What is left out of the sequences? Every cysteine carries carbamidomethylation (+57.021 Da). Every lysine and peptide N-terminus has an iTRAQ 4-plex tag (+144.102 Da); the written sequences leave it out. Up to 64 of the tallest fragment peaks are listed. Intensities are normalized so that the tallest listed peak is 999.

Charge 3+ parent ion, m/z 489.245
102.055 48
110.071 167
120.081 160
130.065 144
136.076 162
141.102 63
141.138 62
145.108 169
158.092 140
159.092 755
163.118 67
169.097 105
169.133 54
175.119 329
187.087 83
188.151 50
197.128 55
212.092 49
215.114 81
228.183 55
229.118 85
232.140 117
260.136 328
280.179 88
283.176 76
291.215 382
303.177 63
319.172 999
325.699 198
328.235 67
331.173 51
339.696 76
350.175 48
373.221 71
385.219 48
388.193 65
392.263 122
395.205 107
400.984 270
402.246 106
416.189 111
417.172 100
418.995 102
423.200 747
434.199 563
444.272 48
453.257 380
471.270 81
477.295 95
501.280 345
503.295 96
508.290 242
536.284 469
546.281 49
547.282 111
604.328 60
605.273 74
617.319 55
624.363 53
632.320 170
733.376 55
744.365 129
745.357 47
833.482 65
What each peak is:
- y1, 175.119
- y2, 232.140
- y3, 319.172
- y7, 744.365
- b1, 260.136
- b2, 423.200
- b3, 536.284
- y1-NH3, 158.092
- y2-NH3, 215.114
- y4-NH3, 416.189
- a2, 395.205
- a3, 508.290
- immonium Y, 136.076
- immonium W, 159.092
- tag ion, 145.108
Possible identities:
  DYIWN[-17.0265]TLNSGR - 40%
  DYIWNTLN[-17.0265]SGR - 30%

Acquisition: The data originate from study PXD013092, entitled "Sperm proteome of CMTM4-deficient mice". Species of origin: Mus musculus. Sample details: material: sperm; itraq mix: Cmtm4 knockout and wild type. Cleavage enzyme: trypsin. Instrument of acquisition: Q Exactive.